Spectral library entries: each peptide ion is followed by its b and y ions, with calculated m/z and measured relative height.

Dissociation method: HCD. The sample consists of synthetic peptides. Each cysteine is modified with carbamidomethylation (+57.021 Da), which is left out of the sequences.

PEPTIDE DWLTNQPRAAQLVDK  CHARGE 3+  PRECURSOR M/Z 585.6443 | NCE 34
147.113[999] y1+
262.140[739] y2+
302.114[979] b2+
361.208[190] y3+
415.198[60] b3+
474.292[70] y4+
499.293[140] y9++
563.322[70] y10++
620.344[210] y11++
670.868[759] y12++
673.388[20] y6+
727.410[889] y13++
997.579[80] y9+

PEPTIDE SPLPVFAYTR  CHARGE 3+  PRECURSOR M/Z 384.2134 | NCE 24
175.119[120] y1+
185.092[110] b2+
276.167[110] y2+
298.176[300] b3+
329.171[50] y5++
395.229[450] b4+
439.230[779] y3+
494.297[819] b5+
510.267[999] y4+
641.366[270] b6+
657.336[260] y5+
712.403[20] b7+

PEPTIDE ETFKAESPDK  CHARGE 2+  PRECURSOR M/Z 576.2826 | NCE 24
147.113[440] y1+
231.098[170] b2+
262.140[120] y2+
359.193[310] y3+
378.166[40] b3+
387.703[50] y7++
446.225[649] y4+
461.237[689] y8++
506.261[50] b4+
511.761[589] y9++
575.267[310] y5+
646.304[999] y6+
706.341[360] b6+
774.399[509] y7+
793.373[230] b7+
890.425[30] b8+
921.468[500] y8+
1005.452[519] b9+

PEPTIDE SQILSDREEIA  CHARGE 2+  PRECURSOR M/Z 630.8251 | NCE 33
203.139[260] y2+
216.098[230] b2+
329.182[300] b3+
442.266[60] b4+
465.238[30] b8++
529.759[120] b9++
586.301[20] b10++
617.325[90] y5+
732.352[210] y6+
800.426[30] b7+
819.384[999] y7+
929.469[60] b8+
932.468[769] y8+
1058.511[729] b9+

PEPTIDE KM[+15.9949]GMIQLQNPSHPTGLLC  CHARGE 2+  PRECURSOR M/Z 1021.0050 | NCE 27
179.048[196] y1+
276.138[125] b2+
292.133[125] y2+
462.238[36] y4+
577.284[214] b5+
660.339[999] y6+
691.339[54] b12++
705.342[125] b6+
790.390[143] b14++
797.397[178] y7+
818.426[178] b7+
818.900[107] b15++
875.442[535] b16++
884.429[89] y8+
931.984[963] b17++
946.485[161] b8+
981.482[642] y9+
1060.528[321] b9+
1095.525[250] y10+
1223.584[143] y11+
1244.613[54] b11+
1336.668[214] y12+
1381.672[482] b12+
1464.726[143] y13+
1577.810[71] y14+
1765.872[89] y16+

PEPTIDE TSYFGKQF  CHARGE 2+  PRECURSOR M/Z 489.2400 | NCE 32
166.086[370] y1+
189.087[809] b2+
240.134[60] y4++
294.145[370] y2+
352.150[130] b3+
395.200[70] y6++
422.240[250] y3+
479.261[999] y4+
626.330[929] y5+
789.393[410] y6+
812.394[120] b7+
876.425[90] y7+

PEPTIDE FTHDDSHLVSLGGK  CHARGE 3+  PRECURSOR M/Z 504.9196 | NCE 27
147.113[114] y1+
204.134[91] y2+
249.123[272] b2+
261.156[227] y3+
337.216[45] y7++
374.240[114] y4+
386.182[91] b3+
405.745[136] y8++
420.667[931] b7++
449.261[885] y9++
461.272[522] y5+
477.209[477] b8++
501.209[45] b4+
506.775[91] y10++
526.743[114] b9++
560.340[636] y6+
564.288[386] y11++
570.259[68] b10++
616.236[182] b5+
632.818[999] y12++
655.312[23] b12++
673.424[318] y7+
683.341[227] y13++
703.268[45] b6+
840.327[91] b7+
1012.542[23] y10+
1127.569[45] y11+